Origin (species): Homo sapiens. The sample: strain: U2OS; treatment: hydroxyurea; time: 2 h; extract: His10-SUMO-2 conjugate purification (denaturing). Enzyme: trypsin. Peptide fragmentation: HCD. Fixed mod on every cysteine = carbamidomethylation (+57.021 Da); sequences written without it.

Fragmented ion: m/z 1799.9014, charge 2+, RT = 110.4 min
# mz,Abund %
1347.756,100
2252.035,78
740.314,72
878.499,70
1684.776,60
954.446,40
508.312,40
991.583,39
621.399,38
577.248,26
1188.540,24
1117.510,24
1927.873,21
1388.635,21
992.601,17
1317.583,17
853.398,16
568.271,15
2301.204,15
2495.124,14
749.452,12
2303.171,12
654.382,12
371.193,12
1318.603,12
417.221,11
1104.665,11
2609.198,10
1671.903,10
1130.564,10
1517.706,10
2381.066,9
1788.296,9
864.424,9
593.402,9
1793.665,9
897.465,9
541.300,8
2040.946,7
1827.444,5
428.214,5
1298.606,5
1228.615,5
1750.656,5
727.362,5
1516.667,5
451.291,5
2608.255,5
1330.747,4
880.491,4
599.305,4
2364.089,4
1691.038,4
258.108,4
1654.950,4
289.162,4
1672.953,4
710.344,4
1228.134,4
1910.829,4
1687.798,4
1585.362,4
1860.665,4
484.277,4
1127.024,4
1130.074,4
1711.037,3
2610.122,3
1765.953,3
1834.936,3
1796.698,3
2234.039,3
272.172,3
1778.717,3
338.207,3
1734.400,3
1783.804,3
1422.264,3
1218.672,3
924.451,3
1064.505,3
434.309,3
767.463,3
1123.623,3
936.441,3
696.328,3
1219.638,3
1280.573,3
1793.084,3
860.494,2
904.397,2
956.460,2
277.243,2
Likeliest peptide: [Gln->pyro-Glu]-QILLGIQELLNEPNIQDPAQAEAYTIYCQNR
Probability correct: 0.99
Modified residues: cyclisation to pyroglutamate on the N-terminus | Molecular formula: C158H248N42O52S | Error: +3.0 ppm | Matched intensity: 73% | Backbone bonds with an ion: 24 of 30 | Species: Homo sapiens | Order taken from the database: Q1-L3, P13-N14, Q16-D17, P18-A19, N30-R31
Explained peaks:
- 1347.756: b12
- 2252.035: y19
- 740.314: y5
- 878.499: b8
- 1684.776: y14
- 954.446: y7
- 508.312: b5
- 991.583: b9
- 621.399: b6
- 577.248: y4
- 1188.540: y9
- 1117.510: y8
- 1927.873: y16
- 1388.635: y11
- 1317.583: y10
- 853.398: y6
- 568.271: PNIQD internal
- 2495.124: y21
- 749.452: b7
- 371.193: IQE internal
- 417.221: y3
- 1104.665: b10
- 2381.066: y20
- 593.402: a6
- 2040.946: y17
- 428.214: GIQE internal
- 1516.667: y12
- 451.291: b4
- 258.108: QE internal
- 289.162: y2
- 1910.829: y16-NH3
- 484.277: IQEL internal
- 2234.039: y19-H2O
- 338.207: b3
- 936.441: y7-H2O
- 860.494: b8-H2O